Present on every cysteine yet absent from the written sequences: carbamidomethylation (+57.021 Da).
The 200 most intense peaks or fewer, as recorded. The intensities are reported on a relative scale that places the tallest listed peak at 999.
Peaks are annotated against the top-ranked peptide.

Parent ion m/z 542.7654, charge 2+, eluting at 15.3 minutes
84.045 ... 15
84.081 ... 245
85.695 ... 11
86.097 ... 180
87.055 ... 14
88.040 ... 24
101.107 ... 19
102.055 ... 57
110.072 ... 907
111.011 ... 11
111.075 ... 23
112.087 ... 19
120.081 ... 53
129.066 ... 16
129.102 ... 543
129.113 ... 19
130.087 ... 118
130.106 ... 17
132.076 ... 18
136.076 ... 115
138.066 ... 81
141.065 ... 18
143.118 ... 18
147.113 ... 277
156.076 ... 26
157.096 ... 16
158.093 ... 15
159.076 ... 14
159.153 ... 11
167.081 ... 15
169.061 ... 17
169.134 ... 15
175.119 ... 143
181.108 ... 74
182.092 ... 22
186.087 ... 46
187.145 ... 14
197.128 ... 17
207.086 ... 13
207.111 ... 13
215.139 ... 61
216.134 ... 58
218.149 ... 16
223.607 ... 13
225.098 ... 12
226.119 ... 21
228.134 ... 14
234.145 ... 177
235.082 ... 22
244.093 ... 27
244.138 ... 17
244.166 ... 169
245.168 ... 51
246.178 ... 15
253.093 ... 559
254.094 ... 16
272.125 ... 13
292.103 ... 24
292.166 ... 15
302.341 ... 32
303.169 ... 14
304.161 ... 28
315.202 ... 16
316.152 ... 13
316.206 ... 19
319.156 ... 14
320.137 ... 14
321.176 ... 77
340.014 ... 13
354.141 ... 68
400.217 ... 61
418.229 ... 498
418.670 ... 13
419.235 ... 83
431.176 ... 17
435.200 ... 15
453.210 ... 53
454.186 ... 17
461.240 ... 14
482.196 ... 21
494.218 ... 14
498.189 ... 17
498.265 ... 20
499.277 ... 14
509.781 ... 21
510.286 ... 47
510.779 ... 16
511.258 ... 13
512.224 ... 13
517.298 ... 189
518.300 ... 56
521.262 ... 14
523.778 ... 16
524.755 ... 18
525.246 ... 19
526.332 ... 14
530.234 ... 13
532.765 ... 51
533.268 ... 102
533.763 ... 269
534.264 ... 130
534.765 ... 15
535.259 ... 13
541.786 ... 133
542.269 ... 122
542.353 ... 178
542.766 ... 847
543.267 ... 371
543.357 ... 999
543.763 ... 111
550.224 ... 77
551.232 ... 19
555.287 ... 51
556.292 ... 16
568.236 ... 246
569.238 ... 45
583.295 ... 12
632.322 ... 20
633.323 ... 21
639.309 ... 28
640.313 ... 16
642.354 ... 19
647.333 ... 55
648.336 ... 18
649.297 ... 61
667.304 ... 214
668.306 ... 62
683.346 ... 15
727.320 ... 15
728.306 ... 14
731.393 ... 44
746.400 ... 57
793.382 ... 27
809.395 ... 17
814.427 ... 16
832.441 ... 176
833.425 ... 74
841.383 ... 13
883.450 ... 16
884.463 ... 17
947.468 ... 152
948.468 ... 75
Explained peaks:
| m/z | ion |
|---|---|
| 147.113 | y1 |
| 234.145 | y2 |
| 418.229 | y4 |
| 517.298 | y5 |
| 632.322 | y6 |
| 731.393 | y7 |
| 832.441 | y8 |
| 947.468 | y9 |
| 253.093 | b2 |
| 354.141 | b3 |
| 453.210 | b4 |
| 568.236 | b5 |
| 667.304 | b6 |
| 129.102 | y1-H2O |
| 130.087 | y1-NH3 |
| 216.134 | y2-H2O |
| 400.217 | y4-H2O |
| 814.427 | y8-H2O |
| 235.082 | b2-H2O |
| 435.200 | b4-H2O |
| 550.224 | b5-H2O |
| 649.297 | b6-H2O |
| 225.098 | a2 |
| 639.309 | a6 |
| 533.763 | precursor-H2O²⁺ |
| 542.766 | precursor²⁺ |
| 141.065 | int. AS-H2O |
| 159.076 | int. AS |
| 272.125 | int. P[Oxidation]AS |
| 316.152 | int. DTV |
| 431.176 | int. DTVD |
| 84.081 | Imm-K-NH3 |
| 88.040 | Imm-D |
| 101.107 | Imm-K |
| 110.072 | Imm-H |
| 111.075 | Imm-H+i |
| 130.106 | y1-H2O+i |
| 254.094 | b2+i |
| 419.235 | y4+i |
| 518.300 | y5+i |
| 534.264 | precursor-H2O²⁺+i |
| 534.765 | precursor-H2O²⁺+2i |
| 543.267 | precursor²⁺+i |
| 551.232 | b5-H2O+i |
| 569.238 | b5+i |
| 640.313 | a6+i |
| 668.306 | b6+i |
| 948.468 | y9+i |
Best match: HDTVDVP[Oxidation]ASK 55%
Observed mass: 1083.516 Da

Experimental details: Proteins were cut into peptides with trypsin.